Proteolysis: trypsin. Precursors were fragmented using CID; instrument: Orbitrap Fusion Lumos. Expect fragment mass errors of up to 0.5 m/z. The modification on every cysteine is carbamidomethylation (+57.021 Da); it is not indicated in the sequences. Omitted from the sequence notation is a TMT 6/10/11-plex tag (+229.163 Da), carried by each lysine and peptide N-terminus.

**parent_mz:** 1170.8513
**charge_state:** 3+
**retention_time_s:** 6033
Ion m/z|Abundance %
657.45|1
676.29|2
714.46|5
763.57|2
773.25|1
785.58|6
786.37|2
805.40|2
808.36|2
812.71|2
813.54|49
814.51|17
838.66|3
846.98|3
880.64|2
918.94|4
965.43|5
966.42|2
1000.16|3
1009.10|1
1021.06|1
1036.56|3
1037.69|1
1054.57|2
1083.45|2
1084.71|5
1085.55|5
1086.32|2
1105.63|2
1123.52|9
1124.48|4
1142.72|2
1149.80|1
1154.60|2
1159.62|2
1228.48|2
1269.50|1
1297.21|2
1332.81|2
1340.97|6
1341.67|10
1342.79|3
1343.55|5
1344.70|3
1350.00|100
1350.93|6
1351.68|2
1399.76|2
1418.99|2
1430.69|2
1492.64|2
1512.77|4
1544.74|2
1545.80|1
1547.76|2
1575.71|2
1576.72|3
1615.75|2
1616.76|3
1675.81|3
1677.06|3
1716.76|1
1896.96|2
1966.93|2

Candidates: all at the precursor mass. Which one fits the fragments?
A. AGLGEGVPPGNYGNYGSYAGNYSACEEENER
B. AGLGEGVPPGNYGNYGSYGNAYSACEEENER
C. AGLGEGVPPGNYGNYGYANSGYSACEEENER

C, sequence AGLGEGVPPGNYGNYGYANSGYSACEEENER.

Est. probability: 99%
Ion assignments:
1350.00: y24++
813.54: b7+
814.51: b7+ 13C
1341.67: b12+
1123.52: y9+
785.58: a7+
1084.71: b20++
714.46: b6+
965.43: y7+
1343.55: y11+
1124.48: y9+ 13C
1512.77: b14+
838.66: b15++
1000.16: y17++
1342.79: b12+ 13C
1675.81: b15+
1430.69: y12+
1544.74: y13+
1966.93: b18+
966.42: y7+ 13C
657.45: b5+
1545.80: y13+ 13C